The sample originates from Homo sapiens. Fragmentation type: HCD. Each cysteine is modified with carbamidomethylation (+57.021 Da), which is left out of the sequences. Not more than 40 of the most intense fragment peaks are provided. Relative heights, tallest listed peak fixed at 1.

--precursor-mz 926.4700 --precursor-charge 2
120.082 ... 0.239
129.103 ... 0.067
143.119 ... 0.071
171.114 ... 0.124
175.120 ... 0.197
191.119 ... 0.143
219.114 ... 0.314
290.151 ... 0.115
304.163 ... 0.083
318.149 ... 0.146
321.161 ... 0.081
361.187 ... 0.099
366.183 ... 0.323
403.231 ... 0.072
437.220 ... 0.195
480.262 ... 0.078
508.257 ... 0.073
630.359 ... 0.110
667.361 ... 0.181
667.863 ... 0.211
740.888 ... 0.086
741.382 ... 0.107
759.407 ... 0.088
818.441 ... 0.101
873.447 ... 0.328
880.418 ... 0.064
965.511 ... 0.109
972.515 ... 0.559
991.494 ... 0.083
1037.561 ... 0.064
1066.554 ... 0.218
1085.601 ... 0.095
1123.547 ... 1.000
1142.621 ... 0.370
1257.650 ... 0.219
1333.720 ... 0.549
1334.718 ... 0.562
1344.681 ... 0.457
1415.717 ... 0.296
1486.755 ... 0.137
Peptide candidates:
1) AFFAASDGIVNENLVER - 99%
Precursor error: +4.9 ppm | Intensity explained: 56% | Backbone bonds with an ion: 14 of 16 | Precursor neutral mass: 1850.925 Da
Peak assignments: 175.12: y1, 304.16: y2, 403.23: y3, 630.36: y5, 759.41: y6, 873.45: y7, 972.52: y8, 1085.60: y9, 1142.62: y10, 1257.65: y11, 1344.68: y12, 1415.72: y13, 1486.76: y14, 219.11: b2, 366.18: b3, 437.22: b4, 508.26: b5, 880.42: b9, 191.12: a2, 480.26: a5, 143.12: internal GI-CO, 171.11: internal GI, 290.15: internal FAA, 120.08: imm F